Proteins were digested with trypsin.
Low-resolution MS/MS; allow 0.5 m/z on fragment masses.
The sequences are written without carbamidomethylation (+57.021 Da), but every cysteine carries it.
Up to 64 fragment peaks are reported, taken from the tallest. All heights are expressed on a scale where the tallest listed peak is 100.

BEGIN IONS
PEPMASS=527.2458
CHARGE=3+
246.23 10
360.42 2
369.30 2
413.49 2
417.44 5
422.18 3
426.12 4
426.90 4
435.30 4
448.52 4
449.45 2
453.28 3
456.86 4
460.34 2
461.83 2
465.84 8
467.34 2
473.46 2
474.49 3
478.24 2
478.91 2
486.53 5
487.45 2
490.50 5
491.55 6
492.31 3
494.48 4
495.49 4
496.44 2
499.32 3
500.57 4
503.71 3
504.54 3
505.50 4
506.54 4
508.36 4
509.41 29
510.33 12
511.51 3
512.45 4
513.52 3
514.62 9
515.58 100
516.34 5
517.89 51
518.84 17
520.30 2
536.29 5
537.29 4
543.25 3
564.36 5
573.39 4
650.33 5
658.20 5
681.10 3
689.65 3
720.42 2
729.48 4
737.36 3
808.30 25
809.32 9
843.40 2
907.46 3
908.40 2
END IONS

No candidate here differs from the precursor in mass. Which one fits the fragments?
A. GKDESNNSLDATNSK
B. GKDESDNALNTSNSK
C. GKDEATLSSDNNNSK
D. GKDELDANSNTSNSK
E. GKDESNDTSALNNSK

Option D. Matched fragment ions of the b and y series: 3 for A, 7 for B, 1 for C, 15 for D and 3 for E.

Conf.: 99%
What each peak is: 435.30: y4, 536.29: y5, 650.33: y6, 737.36: y7, 369.30: y7²⁺, 543.25: b5, 658.20: b6, 729.48: b7, 843.40: b8, 465.84: b9²⁺